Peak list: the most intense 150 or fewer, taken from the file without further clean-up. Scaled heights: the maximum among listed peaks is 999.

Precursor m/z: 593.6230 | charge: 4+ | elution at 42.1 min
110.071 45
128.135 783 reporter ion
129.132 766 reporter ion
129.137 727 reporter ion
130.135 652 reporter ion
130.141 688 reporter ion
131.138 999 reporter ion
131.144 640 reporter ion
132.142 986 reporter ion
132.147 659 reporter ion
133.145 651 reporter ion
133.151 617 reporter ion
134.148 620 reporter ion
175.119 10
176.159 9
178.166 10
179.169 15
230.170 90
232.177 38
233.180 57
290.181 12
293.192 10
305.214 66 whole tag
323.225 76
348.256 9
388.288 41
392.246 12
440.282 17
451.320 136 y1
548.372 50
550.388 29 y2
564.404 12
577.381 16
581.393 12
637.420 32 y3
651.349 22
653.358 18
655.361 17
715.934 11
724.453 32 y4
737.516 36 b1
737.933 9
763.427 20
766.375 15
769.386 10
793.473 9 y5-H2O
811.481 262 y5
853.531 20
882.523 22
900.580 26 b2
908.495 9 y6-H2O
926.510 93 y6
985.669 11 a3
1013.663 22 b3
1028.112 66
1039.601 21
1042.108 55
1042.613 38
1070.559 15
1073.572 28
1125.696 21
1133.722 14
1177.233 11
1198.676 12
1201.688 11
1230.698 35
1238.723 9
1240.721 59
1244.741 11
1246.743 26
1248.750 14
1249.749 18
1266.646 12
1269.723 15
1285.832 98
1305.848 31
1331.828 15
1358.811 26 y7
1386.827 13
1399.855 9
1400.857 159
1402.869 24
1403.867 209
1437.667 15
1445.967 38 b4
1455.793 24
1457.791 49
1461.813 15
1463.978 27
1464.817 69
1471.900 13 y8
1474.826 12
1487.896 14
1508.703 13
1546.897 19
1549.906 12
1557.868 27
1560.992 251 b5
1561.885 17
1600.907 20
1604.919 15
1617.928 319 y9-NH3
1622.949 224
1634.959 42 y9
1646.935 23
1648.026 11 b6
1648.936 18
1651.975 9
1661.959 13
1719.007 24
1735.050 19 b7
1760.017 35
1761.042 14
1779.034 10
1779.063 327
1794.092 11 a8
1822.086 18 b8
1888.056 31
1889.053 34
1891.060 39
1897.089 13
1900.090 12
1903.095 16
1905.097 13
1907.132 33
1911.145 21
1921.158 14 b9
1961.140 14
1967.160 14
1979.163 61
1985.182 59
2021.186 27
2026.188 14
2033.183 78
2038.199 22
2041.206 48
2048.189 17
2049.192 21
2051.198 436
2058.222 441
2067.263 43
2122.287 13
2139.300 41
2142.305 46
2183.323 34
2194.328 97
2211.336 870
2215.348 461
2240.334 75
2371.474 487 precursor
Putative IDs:
* (+304.21)-K(+304.21)YLK(+304.21)N(+0.98)SSSVK(+304.21): almost certain, 99%
Modifications: a TMTpro tag on the N-terminus, a TMTpro tag on K1, a TMTpro tag on K4, deamidation on N5 and a TMTpro tag on K10
Monoisotopic mass: 2370.4629 Da
Precursor mass error: +0.0 ppm
Explained intensity: 64%
Bond coverage: 9 of 9
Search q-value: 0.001
Neutral mass: 2370.463 Da
Order not shown by the fragments: none

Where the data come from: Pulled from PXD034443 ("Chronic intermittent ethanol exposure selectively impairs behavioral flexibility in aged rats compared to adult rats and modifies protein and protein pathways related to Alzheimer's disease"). Taxonomy: Rattus norvegicus. Conditions of this sample: material: hippocampus; time: aged (70 weeks old at start); tmt mix: ethanol gavage and water gavage rats; fraction: 22. Proteins were proteolysed with trypsin. Instrument of acquisition: Q Exactive HF.